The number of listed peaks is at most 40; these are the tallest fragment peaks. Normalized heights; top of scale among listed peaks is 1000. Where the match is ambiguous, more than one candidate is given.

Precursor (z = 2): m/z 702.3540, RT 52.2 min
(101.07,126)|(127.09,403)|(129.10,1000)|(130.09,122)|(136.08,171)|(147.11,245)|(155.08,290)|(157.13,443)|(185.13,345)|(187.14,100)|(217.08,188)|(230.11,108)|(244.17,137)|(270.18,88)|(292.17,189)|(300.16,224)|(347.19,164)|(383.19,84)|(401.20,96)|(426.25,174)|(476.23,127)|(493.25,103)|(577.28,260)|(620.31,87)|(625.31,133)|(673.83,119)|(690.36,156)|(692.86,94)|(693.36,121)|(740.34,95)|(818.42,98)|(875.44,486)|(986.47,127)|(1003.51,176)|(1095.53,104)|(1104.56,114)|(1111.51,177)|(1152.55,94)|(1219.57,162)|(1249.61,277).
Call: LADTQGQLTEAEK - confident, 99%
PTMs: none; Formula: C58H98N16O24; Monoisotopic mass: 1402.6940 Da; Error: -0.4 ppm; Share of listed intensity explained: 65%; Backbone bonds with an ion: 10 of 12; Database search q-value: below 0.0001; Protein match: Tropomyosin (NEMVEDRAFT_v1g237239, Q6S5G5); Protein positions: 64-76; Organism: Nematostella vectensis; Measured neutral mass: 1402.693 Da
Explained peaks:
m/z 101.07: Imm-Q
m/z 129.10: y1-H2O
m/z 130.09: y1-NH3
m/z 147.11: y1
m/z 157.13: a2
m/z 185.13: b2
m/z 217.08: int DT
m/z 230.11: int TQ
m/z 300.16: b3
m/z 347.19: y3
m/z 383.19: b4-H2O
m/z 401.20: b4
m/z 476.23: y4
m/z 493.25: y9-H2O++
m/z 577.28: y5
m/z 690.36: y6
m/z 693.36: precursor-H2O++
m/z 818.42: y7
m/z 875.44: y8
m/z 986.47: y9-NH3
m/z 1003.51: y9
m/z 1104.56: y10
m/z 1219.57: y11

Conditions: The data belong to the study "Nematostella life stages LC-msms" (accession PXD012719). Organism: Nematostella vectensis. Proteolytic enzyme: trypsin. Spectra from Q Exactive, fragmentation method HCD.